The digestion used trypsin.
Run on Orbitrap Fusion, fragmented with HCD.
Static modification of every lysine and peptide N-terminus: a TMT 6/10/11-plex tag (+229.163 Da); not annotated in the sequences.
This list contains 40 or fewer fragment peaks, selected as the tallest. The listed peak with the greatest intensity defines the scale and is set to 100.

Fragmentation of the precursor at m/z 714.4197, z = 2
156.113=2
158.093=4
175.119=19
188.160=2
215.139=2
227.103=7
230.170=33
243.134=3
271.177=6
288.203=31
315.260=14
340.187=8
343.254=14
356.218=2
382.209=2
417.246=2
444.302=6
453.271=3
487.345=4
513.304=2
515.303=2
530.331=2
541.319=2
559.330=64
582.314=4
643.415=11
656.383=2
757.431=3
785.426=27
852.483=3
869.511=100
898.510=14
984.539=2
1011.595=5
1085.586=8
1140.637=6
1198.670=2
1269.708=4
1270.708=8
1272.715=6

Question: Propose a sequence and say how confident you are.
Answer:
- ITDPEILELR | 0.99

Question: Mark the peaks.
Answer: y1-NH3 (158.093), y1 (175.119), int(EI-CO) (215.139), int(PE) (227.103), tag ion (230.170), int(EI) (243.134), y2-NH3 (271.177), y2 (288.203), a1 (315.260), int(PEI) (340.187), b1 (343.254), int(EIL) (356.218), y3 (417.246), b2 (444.302), int(PEIL) (453.271), y4-NH3 (513.304), y4 (530.331), b3-H2O (541.319), b3 (559.330), int(PEILE) (582.314), y5 (643.415), b4 (656.383), a5 (757.431), b5 (785.426), y7-NH3 (852.483), y7 (869.511), b6 (898.510), y8 (984.539), b7 (1011.595), y9 (1085.586), b8 (1140.637)

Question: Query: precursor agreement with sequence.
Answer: Expected m/z 714.4190; deviation +1.0 ppm.